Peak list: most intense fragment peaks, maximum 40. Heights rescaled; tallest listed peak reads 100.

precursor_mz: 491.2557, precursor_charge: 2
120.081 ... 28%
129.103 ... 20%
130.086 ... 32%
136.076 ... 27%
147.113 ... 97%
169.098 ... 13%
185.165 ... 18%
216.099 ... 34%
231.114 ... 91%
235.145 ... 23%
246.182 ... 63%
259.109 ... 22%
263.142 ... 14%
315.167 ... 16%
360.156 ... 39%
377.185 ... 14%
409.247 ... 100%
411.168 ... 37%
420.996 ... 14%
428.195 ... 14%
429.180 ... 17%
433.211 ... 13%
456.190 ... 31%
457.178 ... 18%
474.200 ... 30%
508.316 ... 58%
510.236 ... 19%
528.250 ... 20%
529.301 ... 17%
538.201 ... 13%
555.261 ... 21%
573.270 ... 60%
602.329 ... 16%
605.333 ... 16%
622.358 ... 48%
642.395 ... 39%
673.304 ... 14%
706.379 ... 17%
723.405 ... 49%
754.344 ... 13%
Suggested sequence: (pyro)-QFTNVYVK, probability 99%
Mods: cyclisation to pyroglutamate on the N-terminus
Chemical formula: C47H68N10O13
Monoisotopic mass: 980.4967 Da
Error: +0.1 ppm
Matched intensity: 78%
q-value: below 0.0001
Precursor neutral mass: 980.497 Da
Interpreted peaks:
ion	m/z
immonium F	120.081
y1-H2O+	129.103
y1-NH3+	130.086
immonium Y	136.076
y1+	147.113
int(TN)	216.099
a2+	231.114
int(VY-CO)	235.145
y2+	246.182
b2+	259.109
int(VY)	263.142
int(TNV)	315.167
b3+	360.156
int(NVY)	377.185
y3+	409.247
b4-H2O+	456.190
b4-NH3+	457.178
b4+	474.200
y4+	508.316
b5-H2O+	555.261
b5+	573.270
y5-NH3+	605.333
y5+	622.358
y6-NH3+	706.379
y6+	723.405

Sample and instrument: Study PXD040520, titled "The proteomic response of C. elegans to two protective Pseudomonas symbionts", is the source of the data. Origin (species): Caenorhabditis elegans. The study asks how two protective Pseudomonas isolates from the natural C. elegans microbiota change the host proteome. Wild-type worms were raised on peptone-free medium plates with lawns of P. lurida MYb11, P. fluorescens MYb115 or the control E. coli OP50, and were harvested as young adults, with four biological replicates per diet. Sample conditions: material: whole body; genotype: wild type; treatment: Escherichia coli OP50 (control); time: 12 h post L4 (young adult); medium: peptone-free medium plates. Digest: trypsin. Data were collected with HCD fragmentation on Orbitrap Fusion Lumos.